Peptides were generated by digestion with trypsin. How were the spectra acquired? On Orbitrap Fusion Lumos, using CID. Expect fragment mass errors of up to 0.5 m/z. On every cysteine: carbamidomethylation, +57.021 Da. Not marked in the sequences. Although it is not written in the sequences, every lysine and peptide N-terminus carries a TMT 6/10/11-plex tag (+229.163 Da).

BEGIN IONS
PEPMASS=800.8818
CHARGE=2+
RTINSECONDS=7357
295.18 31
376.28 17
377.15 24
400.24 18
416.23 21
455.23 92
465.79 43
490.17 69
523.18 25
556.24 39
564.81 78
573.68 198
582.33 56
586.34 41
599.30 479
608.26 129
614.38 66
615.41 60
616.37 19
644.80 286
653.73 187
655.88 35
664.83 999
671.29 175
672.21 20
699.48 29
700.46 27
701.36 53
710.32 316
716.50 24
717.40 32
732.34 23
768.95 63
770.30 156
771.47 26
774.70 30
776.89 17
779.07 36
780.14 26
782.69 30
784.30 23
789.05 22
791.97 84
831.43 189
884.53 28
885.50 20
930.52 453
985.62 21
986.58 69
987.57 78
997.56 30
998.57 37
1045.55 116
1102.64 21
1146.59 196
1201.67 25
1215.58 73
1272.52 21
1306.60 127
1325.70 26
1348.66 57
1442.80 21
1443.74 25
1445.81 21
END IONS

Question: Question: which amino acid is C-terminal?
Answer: Tyrosine (Y)

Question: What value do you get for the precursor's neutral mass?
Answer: Taking the proton mass 1.00728 off the m/z and then multiplying by 2 gives 1599.749 Da.

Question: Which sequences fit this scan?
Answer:
#1 VCNEVVDTCLY (very strong)

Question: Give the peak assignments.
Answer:
y2	295.18
y3	455.23
y4	556.24
y5	671.29
y6	770.30
y8	998.57
y10	1272.52
b4	732.34
b5	831.43
b6	930.52
b7	1045.55
b8	1146.59
b9	1306.60
b3-NH3	586.34
parent-H2O^2+	791.97
y5 iso1	672.21
y6 iso1	771.47

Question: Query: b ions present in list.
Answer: b4, b5, b6, b7, b8 and b9.